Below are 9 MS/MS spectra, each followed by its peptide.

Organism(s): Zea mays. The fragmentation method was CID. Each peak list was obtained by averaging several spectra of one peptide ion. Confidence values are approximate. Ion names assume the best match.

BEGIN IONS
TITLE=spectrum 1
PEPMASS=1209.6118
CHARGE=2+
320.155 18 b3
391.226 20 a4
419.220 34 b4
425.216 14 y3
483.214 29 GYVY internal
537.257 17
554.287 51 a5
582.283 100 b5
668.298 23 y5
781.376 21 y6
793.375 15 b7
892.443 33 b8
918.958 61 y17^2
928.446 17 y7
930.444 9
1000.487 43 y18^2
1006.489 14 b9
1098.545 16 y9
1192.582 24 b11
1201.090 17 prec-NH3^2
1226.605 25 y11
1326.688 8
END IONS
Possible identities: {"VGYVYPNVNSVGAGLFLNEMFK": "firm"}

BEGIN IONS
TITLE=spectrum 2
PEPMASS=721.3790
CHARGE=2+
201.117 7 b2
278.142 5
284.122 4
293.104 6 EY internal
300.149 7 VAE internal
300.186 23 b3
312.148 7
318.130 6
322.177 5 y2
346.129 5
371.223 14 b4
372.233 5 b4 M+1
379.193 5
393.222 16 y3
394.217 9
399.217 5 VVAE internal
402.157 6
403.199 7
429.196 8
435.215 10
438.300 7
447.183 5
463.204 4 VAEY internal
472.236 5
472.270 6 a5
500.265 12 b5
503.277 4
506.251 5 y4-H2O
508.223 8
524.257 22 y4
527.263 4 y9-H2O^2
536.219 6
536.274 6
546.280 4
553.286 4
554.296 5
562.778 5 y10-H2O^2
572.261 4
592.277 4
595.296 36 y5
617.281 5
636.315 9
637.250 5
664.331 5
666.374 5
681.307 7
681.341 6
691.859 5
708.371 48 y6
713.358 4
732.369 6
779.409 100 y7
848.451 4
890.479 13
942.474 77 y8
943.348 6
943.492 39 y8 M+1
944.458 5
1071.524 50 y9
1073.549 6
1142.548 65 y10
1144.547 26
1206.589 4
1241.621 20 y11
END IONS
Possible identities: {"TVVAEYAIAMAFR": "firm"}

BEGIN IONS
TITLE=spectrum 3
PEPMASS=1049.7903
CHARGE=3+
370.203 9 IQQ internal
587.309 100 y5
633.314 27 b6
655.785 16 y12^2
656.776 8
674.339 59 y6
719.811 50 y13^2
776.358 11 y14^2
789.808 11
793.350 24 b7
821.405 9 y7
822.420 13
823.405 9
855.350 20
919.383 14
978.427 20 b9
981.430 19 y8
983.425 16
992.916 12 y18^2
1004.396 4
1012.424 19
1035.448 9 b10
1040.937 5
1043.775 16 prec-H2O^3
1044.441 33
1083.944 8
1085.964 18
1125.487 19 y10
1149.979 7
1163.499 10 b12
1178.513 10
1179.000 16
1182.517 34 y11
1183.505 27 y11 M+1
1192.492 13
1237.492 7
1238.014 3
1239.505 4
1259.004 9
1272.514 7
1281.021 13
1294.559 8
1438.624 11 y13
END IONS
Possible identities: {"VALDYAC(+57.02)GQGGADC(+57.02)SAIQQGGSC(+57.02)FSPDTVR": "firm"}

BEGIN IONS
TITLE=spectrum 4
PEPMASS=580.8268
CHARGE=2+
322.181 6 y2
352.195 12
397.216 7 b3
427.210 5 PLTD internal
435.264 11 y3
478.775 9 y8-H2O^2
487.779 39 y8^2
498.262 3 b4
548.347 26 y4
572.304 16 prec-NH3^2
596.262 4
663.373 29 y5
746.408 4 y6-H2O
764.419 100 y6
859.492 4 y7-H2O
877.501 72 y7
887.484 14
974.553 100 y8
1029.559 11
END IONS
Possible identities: {"WPLTDLLFR": "firm"}

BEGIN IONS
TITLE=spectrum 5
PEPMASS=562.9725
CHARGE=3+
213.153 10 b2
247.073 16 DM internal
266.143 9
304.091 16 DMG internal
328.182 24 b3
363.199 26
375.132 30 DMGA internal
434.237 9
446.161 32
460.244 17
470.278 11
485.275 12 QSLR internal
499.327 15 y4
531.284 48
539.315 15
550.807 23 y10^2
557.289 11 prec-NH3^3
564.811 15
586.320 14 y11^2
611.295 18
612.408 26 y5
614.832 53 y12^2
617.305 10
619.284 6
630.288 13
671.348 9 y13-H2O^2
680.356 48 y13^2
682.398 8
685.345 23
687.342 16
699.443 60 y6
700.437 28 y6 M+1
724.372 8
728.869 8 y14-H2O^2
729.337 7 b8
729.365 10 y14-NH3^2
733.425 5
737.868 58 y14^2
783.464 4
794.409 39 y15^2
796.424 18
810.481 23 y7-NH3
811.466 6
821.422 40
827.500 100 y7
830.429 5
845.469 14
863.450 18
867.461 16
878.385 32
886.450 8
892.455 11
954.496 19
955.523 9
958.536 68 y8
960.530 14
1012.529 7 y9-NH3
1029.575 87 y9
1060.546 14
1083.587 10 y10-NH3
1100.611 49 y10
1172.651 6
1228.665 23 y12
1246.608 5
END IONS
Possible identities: {"VLDMGAAAMQSLRPVK": "firm"}

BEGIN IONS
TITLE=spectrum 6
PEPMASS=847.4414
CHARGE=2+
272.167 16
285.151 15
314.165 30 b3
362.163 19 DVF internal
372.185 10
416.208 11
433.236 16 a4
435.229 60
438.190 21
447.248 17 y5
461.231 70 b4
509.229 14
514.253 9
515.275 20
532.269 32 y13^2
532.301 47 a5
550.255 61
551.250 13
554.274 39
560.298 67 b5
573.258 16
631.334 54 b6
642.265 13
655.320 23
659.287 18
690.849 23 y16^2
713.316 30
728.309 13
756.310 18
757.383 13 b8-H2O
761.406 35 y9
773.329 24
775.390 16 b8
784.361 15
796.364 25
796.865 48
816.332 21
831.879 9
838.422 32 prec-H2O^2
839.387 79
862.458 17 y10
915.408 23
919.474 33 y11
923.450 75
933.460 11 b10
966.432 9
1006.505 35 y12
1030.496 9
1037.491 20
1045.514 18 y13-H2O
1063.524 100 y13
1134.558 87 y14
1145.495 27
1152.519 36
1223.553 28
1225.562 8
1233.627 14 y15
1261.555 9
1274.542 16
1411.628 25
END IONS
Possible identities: {"VDVFVAGSGTGGTVSGVGK": "firm"}

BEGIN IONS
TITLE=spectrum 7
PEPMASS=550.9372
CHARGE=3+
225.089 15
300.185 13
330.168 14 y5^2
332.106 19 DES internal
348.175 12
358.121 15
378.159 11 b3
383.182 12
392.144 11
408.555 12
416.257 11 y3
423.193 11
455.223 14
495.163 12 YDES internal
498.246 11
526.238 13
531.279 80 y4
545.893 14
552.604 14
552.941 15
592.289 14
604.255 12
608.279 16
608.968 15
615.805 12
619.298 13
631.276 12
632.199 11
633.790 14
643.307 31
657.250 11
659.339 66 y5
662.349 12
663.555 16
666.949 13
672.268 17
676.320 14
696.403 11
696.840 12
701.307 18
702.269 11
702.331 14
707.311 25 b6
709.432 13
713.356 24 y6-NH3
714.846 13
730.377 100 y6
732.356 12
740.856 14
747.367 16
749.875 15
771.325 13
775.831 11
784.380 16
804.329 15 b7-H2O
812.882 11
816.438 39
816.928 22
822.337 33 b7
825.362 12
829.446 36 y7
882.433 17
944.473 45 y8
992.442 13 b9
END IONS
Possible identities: {"VYDESLDVAQDLQR": "firm"}

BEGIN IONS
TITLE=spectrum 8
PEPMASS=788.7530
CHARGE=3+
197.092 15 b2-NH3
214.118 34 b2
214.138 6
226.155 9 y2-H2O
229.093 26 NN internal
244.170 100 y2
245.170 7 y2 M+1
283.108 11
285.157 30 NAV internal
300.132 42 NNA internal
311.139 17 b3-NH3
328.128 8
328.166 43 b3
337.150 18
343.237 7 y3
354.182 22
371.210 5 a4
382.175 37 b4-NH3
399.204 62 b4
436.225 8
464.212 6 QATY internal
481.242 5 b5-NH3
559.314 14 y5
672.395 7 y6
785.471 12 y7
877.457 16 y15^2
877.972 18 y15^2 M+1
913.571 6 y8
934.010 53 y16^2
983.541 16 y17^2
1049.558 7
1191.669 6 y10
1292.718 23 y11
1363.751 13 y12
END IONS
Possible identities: {"VNNAVLFDQATYDKLLSEVPK": "firm"}

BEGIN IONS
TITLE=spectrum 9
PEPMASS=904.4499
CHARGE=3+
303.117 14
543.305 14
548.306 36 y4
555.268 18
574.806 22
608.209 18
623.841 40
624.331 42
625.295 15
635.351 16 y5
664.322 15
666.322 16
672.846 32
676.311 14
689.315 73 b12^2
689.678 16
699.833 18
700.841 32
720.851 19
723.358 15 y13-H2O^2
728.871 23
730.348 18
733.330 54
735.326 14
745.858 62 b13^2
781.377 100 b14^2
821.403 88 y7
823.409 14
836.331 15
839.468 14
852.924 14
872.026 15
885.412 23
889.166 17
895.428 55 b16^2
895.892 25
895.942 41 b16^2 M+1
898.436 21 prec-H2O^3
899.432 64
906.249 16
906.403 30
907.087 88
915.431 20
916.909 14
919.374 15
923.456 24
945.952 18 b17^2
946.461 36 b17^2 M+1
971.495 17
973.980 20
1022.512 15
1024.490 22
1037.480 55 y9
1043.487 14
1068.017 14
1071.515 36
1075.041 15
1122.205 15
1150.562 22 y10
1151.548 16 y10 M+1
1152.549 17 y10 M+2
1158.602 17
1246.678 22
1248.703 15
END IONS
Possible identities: {"YPVVFYHDVGAELAIDTGESPYLR": "good"}